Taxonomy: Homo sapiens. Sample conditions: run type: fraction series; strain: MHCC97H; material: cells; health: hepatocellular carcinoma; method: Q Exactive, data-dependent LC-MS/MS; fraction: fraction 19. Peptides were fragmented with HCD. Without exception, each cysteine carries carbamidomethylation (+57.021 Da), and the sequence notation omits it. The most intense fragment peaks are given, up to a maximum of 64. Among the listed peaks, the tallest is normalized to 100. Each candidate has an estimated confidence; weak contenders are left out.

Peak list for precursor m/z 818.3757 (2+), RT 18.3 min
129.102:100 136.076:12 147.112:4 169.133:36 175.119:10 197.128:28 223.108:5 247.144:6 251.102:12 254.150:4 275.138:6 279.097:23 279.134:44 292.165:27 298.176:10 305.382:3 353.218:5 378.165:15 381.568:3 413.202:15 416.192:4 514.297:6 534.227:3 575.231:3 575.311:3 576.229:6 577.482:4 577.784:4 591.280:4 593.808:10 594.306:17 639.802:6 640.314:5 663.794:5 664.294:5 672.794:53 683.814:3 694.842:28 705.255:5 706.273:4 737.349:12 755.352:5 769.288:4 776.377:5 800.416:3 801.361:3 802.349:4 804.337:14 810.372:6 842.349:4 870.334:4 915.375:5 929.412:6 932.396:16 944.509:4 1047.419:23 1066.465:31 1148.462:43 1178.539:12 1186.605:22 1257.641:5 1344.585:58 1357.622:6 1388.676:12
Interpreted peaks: 1344.585 is y11 | 672.794 is y11²⁺ | 279.134 is y2 | 1148.462 is y9 | 292.165 is b2 | 1047.419 is y8 | 932.396 is y7 | 413.202 is int(PVTN(deam)) | 804.337 is y6 | 136.076 is imm(Y) | 298.176 is int(PVT) | 275.138 is b2-NH3 | 576.229 is y4 | 1357.622 is b11 | 705.255 is y5 | 915.375 is y7-NH3 | 664.294 is y11-NH3²⁺ | 663.794 is y11-H2O²⁺ | 416.192 is y3
Peptide candidates:
- YKPVTN(deam)QVECHPY: 0.95
PTMs: deamidation on N6
Chemical formula: C73H106N18O23S
Calculated mass: 1634.7399 Da
Mass error: -1.9 ppm
Matched intensity: 42%
Bond coverage: 9 of 12
Residues the ladder does not order: Y1-K2, P3-V4, P12-Y13